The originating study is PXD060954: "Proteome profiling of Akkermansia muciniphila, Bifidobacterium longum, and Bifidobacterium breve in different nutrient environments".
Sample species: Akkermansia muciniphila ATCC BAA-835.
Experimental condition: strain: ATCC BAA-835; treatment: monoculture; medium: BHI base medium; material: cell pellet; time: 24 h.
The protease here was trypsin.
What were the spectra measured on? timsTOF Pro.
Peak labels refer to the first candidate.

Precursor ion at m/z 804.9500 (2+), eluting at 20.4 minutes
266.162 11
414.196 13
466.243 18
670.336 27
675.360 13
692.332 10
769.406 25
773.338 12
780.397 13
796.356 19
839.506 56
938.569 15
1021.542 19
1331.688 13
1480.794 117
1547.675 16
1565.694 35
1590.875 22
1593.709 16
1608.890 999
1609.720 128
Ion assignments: 1480.794 is y14, 266.162 is b2, 466.243 is b4, 675.360 is b13++, 1331.688 is b13-H2O, 1608.890 is parent
Call: KHAEEALAAVLESIK (confidence 0.90)
Mods: none
Elemental formula: C71H121N19O23
Explained intensity: 73%
Bond coverage: 4 of 14
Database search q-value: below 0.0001
Protein: Histone family protein DNA-binding protein (Amuc_1896, B2UNJ4)
Residues: 21-35
Order taken from the database: A3-E4, E5-S13, I14-K15